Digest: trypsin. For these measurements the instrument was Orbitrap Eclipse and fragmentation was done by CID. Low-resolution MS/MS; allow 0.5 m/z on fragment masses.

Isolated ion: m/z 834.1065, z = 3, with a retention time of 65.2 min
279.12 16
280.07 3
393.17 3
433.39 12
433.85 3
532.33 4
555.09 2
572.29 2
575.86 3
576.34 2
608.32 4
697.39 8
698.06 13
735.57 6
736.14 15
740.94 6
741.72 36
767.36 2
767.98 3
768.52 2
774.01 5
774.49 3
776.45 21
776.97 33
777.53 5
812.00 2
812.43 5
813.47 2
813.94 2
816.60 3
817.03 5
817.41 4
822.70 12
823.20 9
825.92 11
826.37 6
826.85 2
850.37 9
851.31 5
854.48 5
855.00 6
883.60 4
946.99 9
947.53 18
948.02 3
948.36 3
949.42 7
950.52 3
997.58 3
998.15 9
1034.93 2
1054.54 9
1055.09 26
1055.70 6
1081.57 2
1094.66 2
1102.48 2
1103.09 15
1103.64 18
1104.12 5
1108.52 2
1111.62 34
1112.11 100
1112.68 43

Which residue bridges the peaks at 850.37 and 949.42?
The difference is 99.05, which corresponds to valine (V), residue mass 99.07.

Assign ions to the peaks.
279.12 y(2)
393.17 y(3)
433.39 b(3) 2+ or b(2)
532.33 b(5) 2+
575.86 b(6) 2+
608.32 y(5)
697.39 b(8) 2+
740.94 b(9) 2+
776.45 b(10) 2+
825.92 b(11) 2+
850.37 y(8)
851.31 y(8) M+1
854.48 b(12) 2+
946.99 b(14) 2+
949.42 y(9)
950.52 y(9) M+1
997.58 b(15) 2+
1054.54 b(16) 2+
1111.62 b(17) 2+

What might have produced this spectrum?
(tmtpro)-GAK(tmtpro)PTSGWSAVGGQTNNPY - firm